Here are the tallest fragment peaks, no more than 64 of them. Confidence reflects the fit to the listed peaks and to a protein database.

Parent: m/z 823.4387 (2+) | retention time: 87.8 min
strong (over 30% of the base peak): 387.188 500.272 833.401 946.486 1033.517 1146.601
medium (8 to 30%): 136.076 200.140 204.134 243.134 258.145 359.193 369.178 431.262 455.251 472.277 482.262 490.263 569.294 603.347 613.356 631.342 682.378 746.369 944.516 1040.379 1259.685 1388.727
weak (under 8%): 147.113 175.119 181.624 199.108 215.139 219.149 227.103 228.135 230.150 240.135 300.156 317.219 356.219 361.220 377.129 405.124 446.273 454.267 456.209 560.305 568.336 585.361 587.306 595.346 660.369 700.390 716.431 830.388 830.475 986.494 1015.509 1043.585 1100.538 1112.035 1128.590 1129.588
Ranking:
1) SGIEILSLSDAENLGK - 0.99
PTMs: none | Elemental formula: C70H120N18O27 | Calculated monoisotopic mass: 1644.8570 Da | Mass error: +3.5 ppm | Matched intensity: 78% | Backbone bonds with an ion: 13 of 15 | Taxon: Cricetulus griseus | Observed mass: 1644.863 Da
Peak labels:
mz,ion
147.113,y1
204.134,y2
317.219,y3
431.262,y4
560.305,y5
631.342,y6
746.369,y7
833.401,y8
946.486,y9
1033.517,y10
1146.601,y11
1259.685,y12
1388.727,y13
258.145,b3
387.188,b4
500.272,b5
613.356,b6
700.390,b7
1015.509,y10-H2O
1128.590,y11-H2O
240.135,b3-H2O
369.178,b4-H2O
482.262,b5-H2O
595.346,b6-H2O
682.378,b7-H2O
230.150,a3
359.193,a4
472.277,a5
585.361,a6
200.140,internal NL-CO
215.139,internal IE-CO
228.135,internal NL
243.134,internal IE
300.156,internal GIE
356.219,internal IEI
1129.588,y11-H2O 13C

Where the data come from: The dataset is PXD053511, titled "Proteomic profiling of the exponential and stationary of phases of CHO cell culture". The analysed material came from Cricetulus griseus. Recorded for this sample: strain: CHO-K1GS (non-antibody producing); material: cell pellet; medium: CD FortiCHO with 4 mM L-glutamine; treatment: cycloheximide before harvest; dose: 100 µg/ml for 5 min; time: 96 h (exponential phase). Proteins were subjected to digestion with trypsin. Fragment spectra were generated by HCD and measured on Orbitrap Eclipse.